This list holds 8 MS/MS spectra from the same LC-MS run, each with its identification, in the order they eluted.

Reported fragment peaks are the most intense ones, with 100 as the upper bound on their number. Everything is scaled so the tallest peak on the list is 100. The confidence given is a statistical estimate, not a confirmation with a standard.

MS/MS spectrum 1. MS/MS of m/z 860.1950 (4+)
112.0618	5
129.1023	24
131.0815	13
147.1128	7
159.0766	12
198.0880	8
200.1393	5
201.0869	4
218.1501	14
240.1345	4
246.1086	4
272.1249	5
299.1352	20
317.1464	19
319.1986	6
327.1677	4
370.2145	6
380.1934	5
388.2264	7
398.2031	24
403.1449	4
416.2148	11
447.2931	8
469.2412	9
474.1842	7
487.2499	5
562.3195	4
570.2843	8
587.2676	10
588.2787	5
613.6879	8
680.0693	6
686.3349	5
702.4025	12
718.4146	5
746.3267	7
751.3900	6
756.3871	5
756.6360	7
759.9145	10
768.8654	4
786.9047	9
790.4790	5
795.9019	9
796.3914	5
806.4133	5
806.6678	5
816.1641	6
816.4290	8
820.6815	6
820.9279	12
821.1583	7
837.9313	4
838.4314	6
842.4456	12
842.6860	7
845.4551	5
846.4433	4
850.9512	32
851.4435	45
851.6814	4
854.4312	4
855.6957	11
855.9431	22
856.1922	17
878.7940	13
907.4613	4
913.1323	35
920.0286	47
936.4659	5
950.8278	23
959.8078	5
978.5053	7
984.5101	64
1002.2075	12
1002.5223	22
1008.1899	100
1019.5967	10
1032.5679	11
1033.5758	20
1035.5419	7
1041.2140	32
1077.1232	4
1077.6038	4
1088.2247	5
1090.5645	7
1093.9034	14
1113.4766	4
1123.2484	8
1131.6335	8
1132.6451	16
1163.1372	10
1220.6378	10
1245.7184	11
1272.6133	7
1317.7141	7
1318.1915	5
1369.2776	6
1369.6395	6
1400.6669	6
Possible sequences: {"ASGTVATICGHDGDDAKPYLVKHVREKIEEAK": "90%"}
Mass error: +2.9 ppm
Labelled peaks: y27+++ = 1008.1899; y26+++ = 984.5101; y15++ = 920.0286; y24+++ = 913.1323; y28+++ = 1041.2140; b5-H2O = 398.2031; y1-H2O = 129.1023; y25+++ = 950.8278; precursor-NH3++++ = 855.9431; b4-H2O = 299.1352; b4 = 317.1464; precursor-NH3++++ isotope = 856.1922; y2 = 218.1501; y30+++ = 1093.9034; a2 = 131.0815; y23+++ = 878.7940; y30++++ isotope = 820.9279; b2 = 159.0766; precursor-H2O++++ = 855.6957; b5 = 416.2148; y20++ = 1163.1372; y21++ = 1220.6378; y17++ = 1019.5967; b6-H2O = 469.2412; y15+++ = 613.6879; b3-H2O = 198.0880; b7-H2O = 570.2843; y1 = 147.1128; y30++++ = 820.6815; y17+++ = 680.0693; b6 = 487.2499; y18+++ = 718.4146; y2-H2O = 200.1393; internal-SGT = 246.1086; internal-EA = 201.0869; y18++ = 1077.1232

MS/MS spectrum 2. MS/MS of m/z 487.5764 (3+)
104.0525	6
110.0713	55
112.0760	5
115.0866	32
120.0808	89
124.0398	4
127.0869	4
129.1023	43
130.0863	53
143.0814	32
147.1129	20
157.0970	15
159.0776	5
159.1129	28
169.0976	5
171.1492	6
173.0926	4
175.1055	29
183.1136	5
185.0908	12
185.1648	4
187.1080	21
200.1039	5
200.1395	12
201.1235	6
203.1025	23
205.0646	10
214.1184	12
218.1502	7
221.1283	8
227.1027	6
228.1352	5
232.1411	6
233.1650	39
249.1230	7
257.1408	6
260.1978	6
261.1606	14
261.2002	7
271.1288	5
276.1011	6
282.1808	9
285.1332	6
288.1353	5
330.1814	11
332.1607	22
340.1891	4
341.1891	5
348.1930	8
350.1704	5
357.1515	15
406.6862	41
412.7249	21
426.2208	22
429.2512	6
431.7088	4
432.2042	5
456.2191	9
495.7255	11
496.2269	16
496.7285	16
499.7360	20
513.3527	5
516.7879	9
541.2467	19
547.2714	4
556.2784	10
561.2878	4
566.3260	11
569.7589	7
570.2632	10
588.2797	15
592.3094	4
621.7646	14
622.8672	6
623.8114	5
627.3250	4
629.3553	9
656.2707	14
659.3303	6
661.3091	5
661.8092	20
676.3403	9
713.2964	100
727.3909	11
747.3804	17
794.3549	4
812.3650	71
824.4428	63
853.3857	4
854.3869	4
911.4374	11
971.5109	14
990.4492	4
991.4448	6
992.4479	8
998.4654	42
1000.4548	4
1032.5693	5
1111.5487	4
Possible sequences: {"TTFISVVGDDGHGR": "99%"}
Mass error: +1.2 ppm
Labelled peaks: y7 = 713.2964; immonium F = 120.0808; y8 = 812.3650; immonium H = 110.0713; internal-VG-CO = 129.1023; y10 = 998.4654; y8++ = 406.6862; internal-FI-CO = 233.1650; a2 = 175.1055; internal-SV-CO = 159.1129; b2 = 203.1025; b3-H2O = 332.1607; y4 = 426.2208; internal-SV = 187.1080; y10++ = 499.7360; y5 = 541.2467; y7++ = 357.1515; internal-VG = 157.0970; y6 = 656.2707; internal-FI = 261.1606; b2-H2O = 185.0908; y9 = 911.4374; internal-FIS-H2O = 330.1814; y11++ = 556.2784; y9++ = 456.2191; internal-FIS = 348.1930; internal-TF-CO = 221.1283; internal-TF = 249.1230; y2 = 232.1411; internal-IS = 201.1235; b3 = 350.1704; y5++ = 271.1288; internal-SV-H2O = 169.0976; internal-IS-H2O = 183.1136; y11-H2O++ = 547.2714; y8-H2O = 794.3549; y11 = 1111.5487

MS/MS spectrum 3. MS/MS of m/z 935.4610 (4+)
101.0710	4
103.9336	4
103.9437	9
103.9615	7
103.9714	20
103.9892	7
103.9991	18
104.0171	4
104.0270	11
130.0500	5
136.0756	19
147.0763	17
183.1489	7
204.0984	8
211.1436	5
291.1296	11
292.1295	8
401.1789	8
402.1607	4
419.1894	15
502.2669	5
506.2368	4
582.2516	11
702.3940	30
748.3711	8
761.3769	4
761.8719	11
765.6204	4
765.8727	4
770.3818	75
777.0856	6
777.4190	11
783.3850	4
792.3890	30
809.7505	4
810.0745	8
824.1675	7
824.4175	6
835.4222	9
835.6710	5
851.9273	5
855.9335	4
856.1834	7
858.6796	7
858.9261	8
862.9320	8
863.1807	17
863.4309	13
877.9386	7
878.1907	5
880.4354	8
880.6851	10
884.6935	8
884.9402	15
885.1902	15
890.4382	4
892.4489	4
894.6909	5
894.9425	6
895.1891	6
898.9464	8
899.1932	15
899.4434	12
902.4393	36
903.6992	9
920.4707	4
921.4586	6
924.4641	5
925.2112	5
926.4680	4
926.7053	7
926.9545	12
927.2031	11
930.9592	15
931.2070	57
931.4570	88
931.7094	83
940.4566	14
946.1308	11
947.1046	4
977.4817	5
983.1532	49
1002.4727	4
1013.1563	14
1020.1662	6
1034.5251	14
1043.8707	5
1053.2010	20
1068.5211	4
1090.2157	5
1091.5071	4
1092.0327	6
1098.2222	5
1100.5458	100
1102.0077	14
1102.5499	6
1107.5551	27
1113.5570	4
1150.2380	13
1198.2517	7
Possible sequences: {"LIFRGDHNQHRESFAIYDARYDNKPLYQSGQ": "90%"}
Mass error: +1.6 ppm
Labelled peaks: b18++ = 1100.5458; precursor-NH3++++ isotope = 931.4570; precursor-NH3++++ 2nd isotope = 931.7094; y13++ = 770.3818; precursor-NH3++++ = 931.2070; b24+++ = 983.1532; b22+++ = 902.4393; b6 = 702.3940; y7 = 792.3890; b27+++ = 1107.5551; b26+++ = 1053.2010; immonium Y = 136.0756; y1 = 147.0763; precursor-H2O++++ = 930.9592; y4 = 419.1894; y9 = 1034.5251; b23+++ = 940.4566; y25+++ = 1013.1563; b28+++ = 1150.2380; y3 = 291.1296; y5 = 582.2516; y13-NH3++ = 761.8719; internal-YQ = 292.1295; y2 = 204.0984; y4-H2O = 401.1789; b30+++ = 1198.2517; internal-PL-CO = 183.1489; b18-NH3++ = 1092.0327; internal-PL = 211.1436; y1-NH3 = 130.0500; internal-PLYQ = 502.2669; internal-YDAR = 506.2368; immonium Q = 101.0710; y4-NH3 = 402.1607; y13-H2O++ = 761.3769; y8 = 920.4707; b20+++ = 809.7505

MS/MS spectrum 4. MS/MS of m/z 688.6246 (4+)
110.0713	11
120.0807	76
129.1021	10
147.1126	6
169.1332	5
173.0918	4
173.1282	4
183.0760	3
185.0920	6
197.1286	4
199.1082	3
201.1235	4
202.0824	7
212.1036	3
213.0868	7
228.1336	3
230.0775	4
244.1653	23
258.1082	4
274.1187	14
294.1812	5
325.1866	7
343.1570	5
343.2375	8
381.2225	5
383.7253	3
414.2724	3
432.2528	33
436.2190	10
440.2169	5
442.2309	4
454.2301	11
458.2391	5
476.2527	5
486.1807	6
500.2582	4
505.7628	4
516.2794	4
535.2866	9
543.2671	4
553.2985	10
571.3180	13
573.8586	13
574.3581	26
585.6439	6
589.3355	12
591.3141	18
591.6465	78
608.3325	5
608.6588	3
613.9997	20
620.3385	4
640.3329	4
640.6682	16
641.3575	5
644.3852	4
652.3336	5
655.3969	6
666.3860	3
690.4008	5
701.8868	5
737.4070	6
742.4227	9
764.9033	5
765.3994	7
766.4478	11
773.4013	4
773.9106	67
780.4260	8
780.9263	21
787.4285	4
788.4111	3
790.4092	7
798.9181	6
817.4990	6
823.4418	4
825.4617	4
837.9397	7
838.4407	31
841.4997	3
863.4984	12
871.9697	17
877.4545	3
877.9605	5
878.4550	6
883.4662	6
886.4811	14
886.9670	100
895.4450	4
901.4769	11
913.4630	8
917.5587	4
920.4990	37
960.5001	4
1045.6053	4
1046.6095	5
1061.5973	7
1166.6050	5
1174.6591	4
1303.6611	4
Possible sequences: {"SNPPPPSIPGGTPPPPSIPTPPAAPSVPK": "90%"}
Mass error: +1.8 ppm
Labelled peaks: y9++ = 432.2528; y2 = 244.1653; y9 = 863.4984; y8 = 766.4478; y1-H2O = 129.1021; y3 = 343.2375; b8 = 790.4092; y11 = 1061.5973; b2 = 202.0824; y1 = 147.1126; y17++ = 825.4617; y8++ = 383.7253

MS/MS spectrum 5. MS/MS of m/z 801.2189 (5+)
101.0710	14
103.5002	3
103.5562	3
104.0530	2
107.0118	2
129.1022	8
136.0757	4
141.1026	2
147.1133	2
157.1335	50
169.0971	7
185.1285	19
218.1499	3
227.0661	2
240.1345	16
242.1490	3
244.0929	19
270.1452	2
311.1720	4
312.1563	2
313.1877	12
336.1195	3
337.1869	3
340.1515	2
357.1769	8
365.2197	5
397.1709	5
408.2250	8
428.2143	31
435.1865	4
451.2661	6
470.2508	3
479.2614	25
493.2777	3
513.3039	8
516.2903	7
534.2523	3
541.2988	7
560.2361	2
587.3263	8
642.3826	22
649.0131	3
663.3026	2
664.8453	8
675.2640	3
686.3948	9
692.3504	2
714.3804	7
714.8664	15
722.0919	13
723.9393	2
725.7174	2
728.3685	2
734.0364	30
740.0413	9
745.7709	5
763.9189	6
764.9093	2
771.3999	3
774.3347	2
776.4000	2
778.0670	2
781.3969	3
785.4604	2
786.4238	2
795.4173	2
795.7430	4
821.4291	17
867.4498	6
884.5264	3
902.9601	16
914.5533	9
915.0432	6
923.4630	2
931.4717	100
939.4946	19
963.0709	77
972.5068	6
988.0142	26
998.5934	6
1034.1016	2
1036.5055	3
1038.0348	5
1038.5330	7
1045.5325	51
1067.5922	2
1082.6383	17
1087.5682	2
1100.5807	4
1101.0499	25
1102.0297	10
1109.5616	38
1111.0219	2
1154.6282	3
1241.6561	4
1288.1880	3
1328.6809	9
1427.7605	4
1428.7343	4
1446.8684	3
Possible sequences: {"KGDNNKKVGIGSSVGEYPLMVTSVLPGEDGSTVVAGNAVR": "90%"}
Mass error: +1.3 ppm
Labelled peaks: y15++ = 714.8664; y7 = 686.3948; y6 = 587.3263; b20++ isotope = 1038.5330; b2-NH3 = 169.0971; y5 = 516.2903; b19++ = 972.5068; b17++ = 867.4498; b20++ = 1038.0348; y15 = 1428.7343; immonium Y = 136.0757; y16++ = 771.3999; immonium M = 104.0530; y8 = 785.4604; b20+++ = 692.3504; b21++ = 1087.5682
Likely interfering peptide: AIQDIGYDVVSSSKPYSVQFAK (3+), giving y1 = 147.1133; b2 = 185.1285; y2 = 218.1499; b3 = 313.1877; y3 = 365.2197; b4 = 428.2143; y4 = 493.2777; b5 = 541.2988; y8 = 939.4946; y9 = 1067.5922; y10 = 1154.6282; y11 = 1241.6561; y12 = 1328.6809; y13 = 1427.7605

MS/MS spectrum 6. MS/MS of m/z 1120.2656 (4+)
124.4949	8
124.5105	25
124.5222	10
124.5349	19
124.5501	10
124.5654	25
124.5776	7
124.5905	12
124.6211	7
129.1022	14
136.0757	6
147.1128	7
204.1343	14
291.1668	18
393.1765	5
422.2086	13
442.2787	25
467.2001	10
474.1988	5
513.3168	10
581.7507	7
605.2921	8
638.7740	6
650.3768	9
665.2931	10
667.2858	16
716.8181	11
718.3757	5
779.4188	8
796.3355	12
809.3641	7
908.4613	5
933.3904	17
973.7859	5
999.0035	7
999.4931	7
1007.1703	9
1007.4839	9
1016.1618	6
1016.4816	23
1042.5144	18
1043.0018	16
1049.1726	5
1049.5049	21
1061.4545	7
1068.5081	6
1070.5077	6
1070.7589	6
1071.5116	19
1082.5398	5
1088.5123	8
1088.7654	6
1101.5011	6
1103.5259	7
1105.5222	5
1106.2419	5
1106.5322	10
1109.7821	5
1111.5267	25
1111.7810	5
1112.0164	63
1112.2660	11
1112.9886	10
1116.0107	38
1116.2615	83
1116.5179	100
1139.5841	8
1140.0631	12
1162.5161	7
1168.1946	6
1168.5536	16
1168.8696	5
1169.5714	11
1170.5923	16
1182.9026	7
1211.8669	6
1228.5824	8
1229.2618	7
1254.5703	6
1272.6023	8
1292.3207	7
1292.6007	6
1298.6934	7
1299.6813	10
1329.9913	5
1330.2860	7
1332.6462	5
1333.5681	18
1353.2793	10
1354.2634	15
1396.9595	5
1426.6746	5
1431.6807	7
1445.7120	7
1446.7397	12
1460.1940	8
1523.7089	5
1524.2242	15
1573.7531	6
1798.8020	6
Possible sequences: {"EAGYALIKMPSGEIRRFNEDCYCTIGQVGNTQHMNEMSGK": "90%"}
Mass error: -1.1 ppm
Labelled peaks: precursor-NH3++++ 2nd isotope = 1116.5179; precursor-NH3++++ isotope = 1116.2615; precursor-NH3++++ = 1116.0107; y3 = 291.1668; y12 = 1333.5681; y8 = 933.3904; y12++ = 667.2858; y1-H2O = 129.1022; y2 = 204.1343; y4 = 422.2086; y7 = 796.3355; y13++ = 716.8181; y36+++ = 1353.2793; y6 = 665.2931; y8++ = 467.2001; b6 = 605.2921; b20++ = 1139.5841; b22++ = 1272.6023; y15++ = 809.3641; y1 = 147.1128; y10++ = 581.7507; y9 = 1061.4545; y10 = 1162.5161; y11++ = 638.7740; immonium Y = 136.0757; b27+++ = 1016.1618; b27++ = 1523.7089; b28+++ = 1049.1726; b7 = 718.3757; y38+++ = 1426.6746; b5-H2O = 474.1988
Likely interfering peptide: GVSGFNTMFKVYEEHAPLGR (2+), giving y4 = 442.2787; y5 = 513.3168; y6 = 650.3768; y7 = 779.4188; y8 = 908.4613; y10 = 1170.5923; y11 = 1298.6934

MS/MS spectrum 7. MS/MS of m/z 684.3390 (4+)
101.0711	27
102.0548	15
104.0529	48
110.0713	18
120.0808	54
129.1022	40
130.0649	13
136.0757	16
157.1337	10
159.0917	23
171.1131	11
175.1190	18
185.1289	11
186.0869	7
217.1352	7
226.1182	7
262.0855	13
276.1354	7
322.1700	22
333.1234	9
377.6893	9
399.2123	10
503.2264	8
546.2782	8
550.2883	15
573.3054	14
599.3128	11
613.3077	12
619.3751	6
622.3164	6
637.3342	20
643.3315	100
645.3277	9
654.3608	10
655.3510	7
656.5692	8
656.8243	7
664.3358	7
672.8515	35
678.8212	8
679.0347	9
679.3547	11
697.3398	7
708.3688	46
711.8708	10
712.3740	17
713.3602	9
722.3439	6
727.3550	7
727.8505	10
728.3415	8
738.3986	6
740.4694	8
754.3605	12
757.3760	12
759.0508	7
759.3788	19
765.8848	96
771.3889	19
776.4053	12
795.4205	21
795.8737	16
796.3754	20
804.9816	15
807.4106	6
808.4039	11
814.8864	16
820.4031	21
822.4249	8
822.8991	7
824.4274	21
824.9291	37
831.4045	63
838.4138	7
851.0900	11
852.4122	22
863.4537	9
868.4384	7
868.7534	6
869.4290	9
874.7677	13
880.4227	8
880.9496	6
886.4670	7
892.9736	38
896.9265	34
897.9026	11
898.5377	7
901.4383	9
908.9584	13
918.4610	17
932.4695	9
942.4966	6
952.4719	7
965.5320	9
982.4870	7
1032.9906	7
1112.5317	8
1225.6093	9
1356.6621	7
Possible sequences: {"M(ox)NAQDELKIRDMEILFQPFHSR": "90%"}
Mass error: -3.6 ppm
Labelled peaks: y5 = 643.3315; immonium F = 120.0808; immonium M = 104.0529; immonium Q = 101.0711; b14++ = 852.4122; y5++ = 322.1700; b13++ isotope = 796.3754; y10++ = 637.3342; y6 = 771.3889; immonium H = 110.0713; y1 = 175.1190; y7 = 918.4610; b13++ = 795.8737; immonium E = 102.0548; b15++ = 908.9584; b2 = 262.0855; y6-NH3 = 754.3605; b10-H2O++ = 599.3128; y3 = 399.2123; b3 = 333.1234; y6-NH3++ = 377.6893; y7-NH3 = 901.4383; y4 = 546.2782; b16++ = 982.4870; b11-H2O++ = 656.8243; y13++ = 838.4138; b12-H2O++ = 722.3439

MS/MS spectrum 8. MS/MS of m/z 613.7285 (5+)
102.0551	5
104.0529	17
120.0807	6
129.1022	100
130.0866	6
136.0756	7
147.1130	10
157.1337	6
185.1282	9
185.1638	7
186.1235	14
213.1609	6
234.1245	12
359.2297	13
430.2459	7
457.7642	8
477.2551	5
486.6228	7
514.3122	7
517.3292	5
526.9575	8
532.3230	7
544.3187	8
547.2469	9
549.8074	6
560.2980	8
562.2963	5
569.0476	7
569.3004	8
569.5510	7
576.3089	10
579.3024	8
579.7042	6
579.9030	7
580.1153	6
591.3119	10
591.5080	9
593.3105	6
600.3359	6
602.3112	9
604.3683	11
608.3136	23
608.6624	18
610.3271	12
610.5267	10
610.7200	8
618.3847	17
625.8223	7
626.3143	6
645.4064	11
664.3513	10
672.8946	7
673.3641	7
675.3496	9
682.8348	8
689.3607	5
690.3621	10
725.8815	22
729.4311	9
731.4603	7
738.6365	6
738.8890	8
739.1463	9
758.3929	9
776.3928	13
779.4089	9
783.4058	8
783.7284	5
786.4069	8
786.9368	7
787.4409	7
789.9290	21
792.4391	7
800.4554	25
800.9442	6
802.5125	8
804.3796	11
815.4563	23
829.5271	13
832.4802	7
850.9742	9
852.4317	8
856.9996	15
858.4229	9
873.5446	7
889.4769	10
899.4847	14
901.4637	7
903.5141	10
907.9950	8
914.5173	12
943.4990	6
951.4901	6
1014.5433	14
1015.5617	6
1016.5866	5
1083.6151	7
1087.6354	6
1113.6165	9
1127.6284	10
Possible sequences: {"IGKMYAKPETMNAGDLEKALADLDKTIK": "99%"}
Mass error: +2.5 ppm
Labelled peaks: y1-H2O = 129.1022; y15++ = 815.4563; immonium M = 104.0529; y17-NH3++ = 899.4847; y6++ = 359.2297; precursor-NH3^5 = 610.3271; y5 = 604.3683; b15++ = 804.3796; b6 = 664.3513; precursor-NH3^5 isotope = 610.5267; y8 = 903.5141; y1 = 147.1130; y21+++ = 758.3929; y16++ = 850.9742; y13++ = 729.4311; b22+++ = 783.4058; b10++ = 560.2980; b12++ = 682.8348; y17++ = 907.9950; y10++ = 544.3187; y13+++ = 486.6228; y14++ isotope = 787.4409; y26^5 isotope = 579.9030; y7 = 832.4802; b4 = 430.2459; immonium Y = 136.0756; y12++ = 672.8946; b11++ = 625.8223; y14++ = 786.9368; b7 = 792.4391; y26^5 = 579.7042; b5 = 593.3105; y10 = 1087.6354; y1-NH3 = 130.0866; y9 = 1016.5866; immonium E = 102.0551
Likely interfering peptide: NFKAEVYVLTKEEGGR (3+), giving y5 = 547.2469; b6 = 689.3607; y7 = 776.3928; y8 = 889.4769; b8 = 951.4901

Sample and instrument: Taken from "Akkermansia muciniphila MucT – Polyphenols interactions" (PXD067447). Source species: Akkermansia muciniphila ATCC BAA-835. The sample: strain: MucT (ATCC BAA-835); material: cells; medium: basal medium; treatment: vehicle control; time: 21 h. enzyme=trypsin. The spectra come from Orbitrap Exploris 480, and fragmentation was by HCD.